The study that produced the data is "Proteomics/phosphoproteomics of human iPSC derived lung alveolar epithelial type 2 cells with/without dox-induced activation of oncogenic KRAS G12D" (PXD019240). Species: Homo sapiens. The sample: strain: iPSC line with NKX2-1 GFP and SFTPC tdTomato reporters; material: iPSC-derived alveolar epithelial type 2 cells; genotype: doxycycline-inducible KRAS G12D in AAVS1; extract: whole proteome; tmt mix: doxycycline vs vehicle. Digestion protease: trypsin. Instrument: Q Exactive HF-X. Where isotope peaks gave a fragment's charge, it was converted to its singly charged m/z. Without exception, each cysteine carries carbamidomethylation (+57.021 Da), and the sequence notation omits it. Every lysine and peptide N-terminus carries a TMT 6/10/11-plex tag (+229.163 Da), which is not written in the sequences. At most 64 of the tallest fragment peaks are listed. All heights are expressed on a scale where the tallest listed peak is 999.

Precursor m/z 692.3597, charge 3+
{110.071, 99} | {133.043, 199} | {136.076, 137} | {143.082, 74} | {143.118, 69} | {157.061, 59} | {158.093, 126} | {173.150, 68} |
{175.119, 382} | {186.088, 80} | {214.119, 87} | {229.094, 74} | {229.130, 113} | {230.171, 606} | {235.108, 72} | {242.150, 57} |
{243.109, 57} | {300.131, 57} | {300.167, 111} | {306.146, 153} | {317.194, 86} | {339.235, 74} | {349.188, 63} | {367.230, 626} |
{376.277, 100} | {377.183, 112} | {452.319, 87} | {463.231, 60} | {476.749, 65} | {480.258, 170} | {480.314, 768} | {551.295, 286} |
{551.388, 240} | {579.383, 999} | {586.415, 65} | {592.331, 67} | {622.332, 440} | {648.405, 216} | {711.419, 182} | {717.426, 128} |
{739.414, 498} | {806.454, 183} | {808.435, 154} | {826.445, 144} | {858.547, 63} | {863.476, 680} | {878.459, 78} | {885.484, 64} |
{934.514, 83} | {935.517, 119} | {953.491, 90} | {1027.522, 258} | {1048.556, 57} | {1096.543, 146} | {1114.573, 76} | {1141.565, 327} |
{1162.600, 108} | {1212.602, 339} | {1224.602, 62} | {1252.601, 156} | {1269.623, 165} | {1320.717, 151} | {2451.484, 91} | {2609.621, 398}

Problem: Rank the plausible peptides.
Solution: HLVCSSGGNAGIAAAYAAR
Confidence: 99%
Alternative assignments: none in contention

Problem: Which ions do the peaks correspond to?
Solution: 579.38: b3 | 480.31: b2 | 863.48: y9 | 367.23: b1 | 230.17: cleaved tag | 739.41: b4 | 622.33: y6 | 175.12: y1 | 1212.60: b10 | 1141.57: b9 | 551.30: y5 | 1027.52: b8 | 551.39: a3 | 133.04: imm C(cam) | 806.45: y8 | 711.42: a4 | 480.26: y4 | 1269.62: b11 | 1252.60: b11-NH3 | 808.44: b5-H2O | 306.15: int AAY | 826.45: b5 | 136.08: imm Y | 158.09: y1-NH3 | 229.13: y2-NH3 | 377.18: int AAAY | 300.17: y3-NH3 | 1162.60: y13 | 110.07: imm H | 452.32: a2 | 214.12: int AAA | 317.19: y3 | 934.51: y10 | 186.09: int NA | 143.08: int AA | 339.24: a1 | 229.09: int GGN | 235.11: int AY | 476.75: b7-H2O²⁺ | 463.23: y4-NH3 | 300.13: int GGNA | 242.15: int AGI | 1048.56: y11 | 243.11: int GNA

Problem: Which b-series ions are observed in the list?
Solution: b1, b2, b3, b4, b5, b8, b9, b10 and b11.